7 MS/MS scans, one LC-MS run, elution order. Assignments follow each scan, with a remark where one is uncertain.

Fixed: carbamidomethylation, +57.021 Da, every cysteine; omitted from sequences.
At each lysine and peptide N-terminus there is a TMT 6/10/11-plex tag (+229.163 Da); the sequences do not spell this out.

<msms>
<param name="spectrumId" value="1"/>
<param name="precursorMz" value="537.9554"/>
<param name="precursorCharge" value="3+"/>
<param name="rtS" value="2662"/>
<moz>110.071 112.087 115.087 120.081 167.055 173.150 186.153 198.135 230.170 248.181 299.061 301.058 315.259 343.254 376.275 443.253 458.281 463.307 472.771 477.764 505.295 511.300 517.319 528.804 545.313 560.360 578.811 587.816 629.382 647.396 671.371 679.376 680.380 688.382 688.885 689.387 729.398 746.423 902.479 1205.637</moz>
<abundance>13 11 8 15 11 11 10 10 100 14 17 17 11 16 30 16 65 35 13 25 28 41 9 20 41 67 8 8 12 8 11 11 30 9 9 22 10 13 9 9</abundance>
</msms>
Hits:
  LDSPSRS(ph)PSK (firm, 98%)
Mass error: +0.6 ppm
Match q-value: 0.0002
Organism: Homo sapiens
Neutral mass: 1610.844 Da
Assigned peaks: R-NH3 immonium 112.09, intact tag 230.17, a1 315.26, b1 343.25, y1 376.28, b6^2 443.25, b2 458.28, y2 463.31, b7-H3PO4^2 477.76, precursor-H3PO4^3 505.30, a3 517.32, y8-H3PO4^2 528.80, b3 545.31, y3 560.36, y4-H3PO4 629.38, b5 729.40

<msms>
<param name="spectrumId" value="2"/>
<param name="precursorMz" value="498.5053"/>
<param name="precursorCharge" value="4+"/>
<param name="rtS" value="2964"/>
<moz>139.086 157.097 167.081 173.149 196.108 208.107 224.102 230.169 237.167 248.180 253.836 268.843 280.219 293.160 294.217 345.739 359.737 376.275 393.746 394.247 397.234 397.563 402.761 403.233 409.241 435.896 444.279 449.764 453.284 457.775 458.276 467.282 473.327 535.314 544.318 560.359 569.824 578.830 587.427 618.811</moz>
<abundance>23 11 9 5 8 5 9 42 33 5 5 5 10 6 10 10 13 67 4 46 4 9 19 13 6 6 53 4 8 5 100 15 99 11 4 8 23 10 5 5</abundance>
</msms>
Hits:
  KMS(ph)QPGS(ph)PSPK (fair, 80%)
  KMS(ph)QPGSPS(ph)PK (speculative, 15%)
Localization is not certain.
Organism: Homo sapiens
Neutral mass: 1989.992 Da
Assigned peaks (top candidate): intact tag 230.17, y2^2 237.17, b1^2 294.22, b2^2 359.74, y1 376.28, b3-H3PO4^2 394.25, b4-H3PO4^2 458.28, y2 473.33, b6-H3PO4^2 535.31, y3 560.36, b1 587.43, b7-H3PO4^2 618.81

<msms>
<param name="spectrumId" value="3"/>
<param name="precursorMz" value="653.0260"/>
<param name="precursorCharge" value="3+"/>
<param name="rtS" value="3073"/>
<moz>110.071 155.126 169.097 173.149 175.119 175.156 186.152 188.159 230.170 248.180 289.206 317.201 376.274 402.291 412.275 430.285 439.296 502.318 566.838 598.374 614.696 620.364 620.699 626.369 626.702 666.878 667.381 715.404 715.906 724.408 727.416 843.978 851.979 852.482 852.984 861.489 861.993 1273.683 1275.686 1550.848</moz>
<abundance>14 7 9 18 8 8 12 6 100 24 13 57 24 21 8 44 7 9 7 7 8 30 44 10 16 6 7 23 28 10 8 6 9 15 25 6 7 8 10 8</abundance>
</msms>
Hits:
  SLPAEEGS(ph)SGKK (good, 90%)
  SLPAEEGSS(ph)GKK (speculative, 10%)
Localization is not certain.
Mass error: +1.2 ppm
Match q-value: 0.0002
Organism: Homo sapiens
Neutral mass: 1956.056 Da
Assigned peaks (top candidate): intact tag 230.17, a1 289.21, b1 317.20, y1 376.27, a2 402.29, b2-H2O 412.28, b2 430.29, y4^2 439.30, y6-H3PO4^2 502.32, y7-H3PO4^2 566.84, b4 598.37, precursor-H3PO4^3 620.36, precursor-H3PO4^3 M+1 620.70, y9-H3PO4^2 666.88, y9-H3PO4^2 M+1 667.38, y10-H3PO4^2 715.40, y10-H3PO4^2 M+1 715.91, b5 727.42

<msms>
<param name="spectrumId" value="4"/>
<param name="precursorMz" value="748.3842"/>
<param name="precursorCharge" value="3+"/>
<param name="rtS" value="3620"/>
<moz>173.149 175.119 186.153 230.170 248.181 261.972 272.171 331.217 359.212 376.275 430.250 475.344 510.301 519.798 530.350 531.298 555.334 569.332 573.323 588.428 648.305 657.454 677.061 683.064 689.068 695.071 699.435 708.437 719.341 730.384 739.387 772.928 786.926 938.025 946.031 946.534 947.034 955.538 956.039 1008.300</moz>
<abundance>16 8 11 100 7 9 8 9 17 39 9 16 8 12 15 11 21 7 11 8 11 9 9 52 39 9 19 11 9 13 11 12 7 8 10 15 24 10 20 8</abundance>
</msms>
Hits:
  EATMKGS(ph)SSAS(ph)IVK (tentative, 60%)
  EATMKGS(ph)SS(ph)ASIVK (speculative, 10%)
  EATMKGS(ph)S(ph)SASIVK (speculative, 10%)
  EATMKGSS(ph)SAS(ph)IVK (speculative, 5%)
Localization is not certain.
Organism: Homo sapiens
Neutral mass: 2242.131 Da
Assigned peaks (top candidate): intact tag 230.17, a1 331.22, b1 359.21, y1 376.28, b2 430.25, y2 475.34, b5^2 510.30, b3 531.30, b7-H3PO4^2 573.32, y3 588.43, y4-H3PO4 657.45

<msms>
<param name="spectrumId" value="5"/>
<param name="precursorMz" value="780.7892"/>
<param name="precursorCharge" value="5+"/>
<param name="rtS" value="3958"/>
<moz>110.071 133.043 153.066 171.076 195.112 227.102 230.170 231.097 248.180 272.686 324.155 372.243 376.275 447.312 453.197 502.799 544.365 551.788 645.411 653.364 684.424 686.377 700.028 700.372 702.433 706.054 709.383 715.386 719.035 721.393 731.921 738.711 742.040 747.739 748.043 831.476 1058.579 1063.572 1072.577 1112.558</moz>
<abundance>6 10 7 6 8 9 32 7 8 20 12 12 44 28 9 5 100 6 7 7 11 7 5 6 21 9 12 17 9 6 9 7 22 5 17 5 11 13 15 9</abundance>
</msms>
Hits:
  KSS(ph)FNVSDVARPEAAGSPPEEGGCTEGTPAK (tentative, 50%)
  KS(ph)SFNVSDVARPEAAGSPPEEGGCTEGTPAK (tentative, 40%)
Localization is not certain.
Organism: Homo sapiens
Neutral mass: 3898.910 Da
Assigned peaks (top candidate): C(cam) immonium 133.04, int PP 195.11, int PE 227.10, intact tag 230.17, int TE 231.10, y3^2 272.69, int PPE 324.16, b3-H3PO4^2 372.24, y1 376.28, y2 447.31, int PPEE 453.20, b5-H3PO4^2 502.80, y3 544.37, b5^2 551.79, y4 645.41, b8-H3PO4^2 653.36, y5-H2O 684.42, b15^3 700.03, y5 702.43, b16^3 719.04, b17^3 748.04, y6 831.48, b17-H3PO4^2 1072.58, b17-H2O^2 1112.56

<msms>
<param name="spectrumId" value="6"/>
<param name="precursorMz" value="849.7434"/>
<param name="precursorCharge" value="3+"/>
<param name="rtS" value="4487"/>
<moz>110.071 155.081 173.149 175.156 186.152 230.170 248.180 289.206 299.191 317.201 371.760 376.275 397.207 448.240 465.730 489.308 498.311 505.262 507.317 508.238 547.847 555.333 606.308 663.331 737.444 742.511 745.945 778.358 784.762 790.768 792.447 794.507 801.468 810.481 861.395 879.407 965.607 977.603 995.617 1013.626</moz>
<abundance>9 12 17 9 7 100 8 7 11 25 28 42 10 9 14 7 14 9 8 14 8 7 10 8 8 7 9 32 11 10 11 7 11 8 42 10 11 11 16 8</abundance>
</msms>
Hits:
  SMGTGDT(ph)PGLEVPSS(ph)PLRK (fair, 70%)
  SMGTGDT(ph)PGLEVPS(ph)SPLRK (speculative, 20%)
Localization is not certain.
Organism: Homo sapiens
Neutral mass: 2546.208 Da
Assigned peaks (top candidate): int PG 155.08, intact tag 230.17, a1 289.21, b1 317.20, y4^2 371.76, y1 376.28, int PGLE 397.21, b2 448.24, y7-H3PO4^2 498.31, b3 505.26, y8-H3PO4^2 547.85, b4 606.31, b5 663.33, y4 742.51, y12-H3PO4^2 745.95, b6 778.36, b7-H3PO4 861.40, y7-H3PO4 995.62

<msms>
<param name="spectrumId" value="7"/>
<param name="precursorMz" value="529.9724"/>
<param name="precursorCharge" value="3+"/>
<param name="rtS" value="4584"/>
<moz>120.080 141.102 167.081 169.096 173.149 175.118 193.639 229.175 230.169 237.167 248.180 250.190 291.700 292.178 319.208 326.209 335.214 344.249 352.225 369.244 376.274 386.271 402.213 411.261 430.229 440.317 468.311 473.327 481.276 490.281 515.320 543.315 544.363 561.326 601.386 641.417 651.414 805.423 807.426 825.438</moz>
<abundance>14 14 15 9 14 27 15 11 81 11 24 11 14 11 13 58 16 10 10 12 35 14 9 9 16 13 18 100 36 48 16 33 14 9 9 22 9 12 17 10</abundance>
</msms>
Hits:
  RVPS(ph)PTPAPK (good, 85%)
  RVPSPT(ph)PAPK (speculative, 10%)
Localization is not certain.
Mass error: +0.2 ppm
Organism: Homo sapiens
Neutral mass: 1586.895 Da
Assigned peaks (top candidate): b1^2 193.64, intact tag 230.17, y2^2 237.17, b3^2 291.70, b4-H3PO4^2 326.21, y1 376.27, b1 386.27, y6-H2O^2 411.26, b2-NH3 468.31, y2 473.33, y3 544.36, y4 641.42, b4-H3PO4 651.41

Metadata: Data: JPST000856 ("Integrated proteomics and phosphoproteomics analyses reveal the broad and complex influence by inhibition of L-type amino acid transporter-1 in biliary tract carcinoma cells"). Organism(s): Homo sapiens. Sample details: strain: HuCCT1; material: biliary tract cancer cells; extract: IMAC phosphopeptide enrichment. Digestion of the proteins employed trypsin. Measured on Q Exactive.